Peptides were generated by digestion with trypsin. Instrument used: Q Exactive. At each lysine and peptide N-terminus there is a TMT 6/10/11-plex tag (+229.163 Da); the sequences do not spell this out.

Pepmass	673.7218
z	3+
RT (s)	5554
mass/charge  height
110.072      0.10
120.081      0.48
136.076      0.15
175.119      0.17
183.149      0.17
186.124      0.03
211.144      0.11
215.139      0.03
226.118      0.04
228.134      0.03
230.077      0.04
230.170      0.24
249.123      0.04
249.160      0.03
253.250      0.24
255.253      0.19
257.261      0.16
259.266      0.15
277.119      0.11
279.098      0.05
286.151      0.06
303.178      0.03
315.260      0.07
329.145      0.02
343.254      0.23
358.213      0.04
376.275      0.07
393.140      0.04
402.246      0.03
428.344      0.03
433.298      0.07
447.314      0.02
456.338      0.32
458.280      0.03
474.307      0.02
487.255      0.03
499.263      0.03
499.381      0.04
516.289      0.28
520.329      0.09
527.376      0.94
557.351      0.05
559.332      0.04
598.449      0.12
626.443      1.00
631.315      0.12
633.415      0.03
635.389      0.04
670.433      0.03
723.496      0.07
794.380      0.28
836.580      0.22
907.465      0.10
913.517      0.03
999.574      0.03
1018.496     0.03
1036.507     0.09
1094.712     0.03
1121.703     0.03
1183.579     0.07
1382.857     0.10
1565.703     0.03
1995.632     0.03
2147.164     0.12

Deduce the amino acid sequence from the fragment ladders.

Given a precursor m/z of 673.7218 and a charge of 3+, the neutral mass equals 2018.144 Da.

The y ladder begins at 19.018 (water plus a proton) and is read from the C-terminus:
y1 175.119: +156.101 = R
y2 303.178: +128.059 = Q
y3 402.246: +99.068 = V
y4 516.289: +114.043 = N
y5 631.315: +115.026 = D
y6 794.380: +163.065 = Y
y7 907.465: +113.085 = L/I
y8 1036.507: +129.042 = E
y9 1183.579: +147.072 = F
What remains between the final y ion and the whole peptide (MH+)? 835.57 = an open gap

The b series goes from the N-terminus, and its starting value is a proton (1.007):
b1 343.254: +342.247 = L/I with the terminal +229.16
b2 456.338: +113.084 = L/I
b3 527.376: +71.038 = A
b4 626.443: +99.067 = V
b5 723.496: +97.053 = P
b6 836.580: +113.084 = L/I

Assigned peptide LLAVPLFELYDNVQR, theoretical mass 2018.140 Da. The steps do not tell L from I, so the letters chosen there are not shown by the ladders.

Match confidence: very strong
Marked peaks: 120.081: Imm-F | 136.076: Imm-Y | 175.119: y1 | 183.149: internal PL-CO | 211.144: internal PL | 228.134: internal VQ | 230.077: internal DN | 230.170: whole tag | 249.123: internal FE-CO | 277.119: internal FE | 279.098: internal YD | 286.151: y2-NH3 | 303.178: y2 | 315.260: a1 | 329.145: internal DNV | 343.254: b1 | 358.213: internal PLF | 393.140: internal YDN | 402.246: y3 | 428.344: a2 | 456.338: b2 | 487.255: internal PLFE | 499.263: y4-NH3 | 499.381: a3 | 516.289: y4 | 527.376: b3 | 598.449: a4 | 626.443: b4 | 631.315: y5 | 723.496: b5 | 794.380: y6 | 836.580: b6 | 907.465: y7 | 1018.496: y8-H2O | 1036.507: y8 | 1183.579: y9